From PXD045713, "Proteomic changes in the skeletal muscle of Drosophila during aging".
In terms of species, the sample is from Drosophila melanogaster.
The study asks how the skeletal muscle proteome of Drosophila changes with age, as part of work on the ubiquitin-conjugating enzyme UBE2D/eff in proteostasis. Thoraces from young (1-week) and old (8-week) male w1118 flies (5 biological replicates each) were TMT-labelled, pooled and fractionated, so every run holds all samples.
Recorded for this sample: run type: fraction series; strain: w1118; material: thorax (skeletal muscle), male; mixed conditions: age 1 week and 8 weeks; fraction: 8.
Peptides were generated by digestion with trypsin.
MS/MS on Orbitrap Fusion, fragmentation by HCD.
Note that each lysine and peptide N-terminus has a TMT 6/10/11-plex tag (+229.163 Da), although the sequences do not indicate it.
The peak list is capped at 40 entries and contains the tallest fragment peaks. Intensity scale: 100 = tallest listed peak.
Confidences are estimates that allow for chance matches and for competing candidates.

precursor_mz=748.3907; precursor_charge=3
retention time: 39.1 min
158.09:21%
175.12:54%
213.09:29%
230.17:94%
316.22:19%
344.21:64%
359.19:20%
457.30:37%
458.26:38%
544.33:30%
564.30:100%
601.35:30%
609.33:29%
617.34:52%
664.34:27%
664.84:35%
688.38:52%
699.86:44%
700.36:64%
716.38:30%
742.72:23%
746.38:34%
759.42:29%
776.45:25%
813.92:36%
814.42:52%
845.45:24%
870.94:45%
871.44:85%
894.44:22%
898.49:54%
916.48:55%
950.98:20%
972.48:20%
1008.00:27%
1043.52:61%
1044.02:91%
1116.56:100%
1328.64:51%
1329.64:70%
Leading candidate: NLSGSARPDAEAVENLQSR
Chance of being right: 99%
Alternatives: none
Molecular formula: C89[13C]4H156N29[15N]O34 | Calculated mass: 2242.1505 Da | Bond coverage: 14 of 18 | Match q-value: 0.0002 | Protein: RIM-binding protein, isoform F (Rbp, A0A0B4JDC9) | Taxon: Drosophila melanogaster | Neutral mass: 2242.150 Da | Order not shown by the fragments: P8-D9, A10-E11, L16-S18
Peaks accounted for:
158.09:21% [y1-NH3+]
175.12:54% [y1+]
213.09:29% [internal PD]
230.17:94% [whole tag]
316.22:19% [a1+]
344.21:64% [b1+]
359.19:20% [none]
457.30:37% [b2+]
458.26:38% [b7++]
544.33:30% [b3+]
564.30:100% [b9++]
601.35:30% [b4+]
609.33:29% [none]
617.34:52% [y5+]
664.34:27% [b11++]
664.84:35% [b11++ M+1]
688.38:52% [b5+]
699.86:44% [b12++]
700.36:64% [b12++ M+1]
716.38:30% [none]
742.72:23% [parent-NH3+++]
746.38:34% [y6+]
759.42:29% [b6+]
776.45:25% [none]
813.92:36% [b14++]
814.42:52% [b14++ M+1]
845.45:24% [y7+]
870.94:45% [b15++]
871.44:85% [b15++ M+1]
894.44:22% [none]
898.49:54% [b7-NH3+]
916.48:55% [y8+]
950.98:20% [none]
972.48:20% [none]
1008.00:27% [none]
1043.52:61% [none]
1044.02:91% [none]
1116.56:100% [y10+]
1328.64:51% [y12+]
1329.64:70% [y12+ M+1]